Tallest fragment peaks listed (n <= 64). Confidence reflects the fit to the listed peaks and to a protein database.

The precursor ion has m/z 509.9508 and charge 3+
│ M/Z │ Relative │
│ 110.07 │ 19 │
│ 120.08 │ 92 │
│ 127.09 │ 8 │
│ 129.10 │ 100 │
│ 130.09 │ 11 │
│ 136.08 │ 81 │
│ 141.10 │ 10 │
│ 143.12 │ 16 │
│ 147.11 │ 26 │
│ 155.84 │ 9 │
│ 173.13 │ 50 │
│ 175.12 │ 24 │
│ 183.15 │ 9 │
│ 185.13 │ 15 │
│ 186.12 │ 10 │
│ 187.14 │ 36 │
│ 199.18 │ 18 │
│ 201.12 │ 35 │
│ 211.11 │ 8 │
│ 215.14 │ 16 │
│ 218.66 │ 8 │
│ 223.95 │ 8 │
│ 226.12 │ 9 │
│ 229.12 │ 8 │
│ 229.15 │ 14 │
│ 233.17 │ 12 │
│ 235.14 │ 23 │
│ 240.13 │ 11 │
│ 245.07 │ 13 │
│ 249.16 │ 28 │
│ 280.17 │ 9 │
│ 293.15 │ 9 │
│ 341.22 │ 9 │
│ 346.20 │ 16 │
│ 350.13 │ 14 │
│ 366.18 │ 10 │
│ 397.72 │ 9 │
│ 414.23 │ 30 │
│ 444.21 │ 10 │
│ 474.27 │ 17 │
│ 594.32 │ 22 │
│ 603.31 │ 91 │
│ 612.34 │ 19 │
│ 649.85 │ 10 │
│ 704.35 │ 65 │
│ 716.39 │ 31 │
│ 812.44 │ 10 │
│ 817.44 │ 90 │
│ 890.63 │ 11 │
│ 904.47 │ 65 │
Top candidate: N[+0.9840]GKIPTVTIEQAQK (very likely)
Formula: C66H114N18O23; Monoisotopic mass: 1526.8304 Da; Precursor mass error: +0.1 ppm; Matched intensity: 37%; Cleavages seen: 8 of 13; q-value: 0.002; Measured neutral mass: 1526.831 Da; Stretches of unproven order: N1-I4, P5-T6, A12-Q13
Annotation: 129.10 = y1-H2O; 130.09 = y1-NH3; 147.11 = y1; 346.20 = y3; 397.72 = b8-H2O++; 414.23 = b4; 474.27 = y4; 594.32 = b6-H2O; 603.31 = y5; 612.34 = b6; 716.39 = y6; 812.44 = b8; 817.44 = y7

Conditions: The sample was prepared from Arabidopsis thaliana. Sample details: material: seedlings; time: 14 days; extract: anti-GFP co-immunoprecipitate. Proteolytic enzyme: trypsin. Spectrometer: Q Exactive. Fragment m/z values are singly charged equivalents where a charge could be assigned, and as recorded otherwise.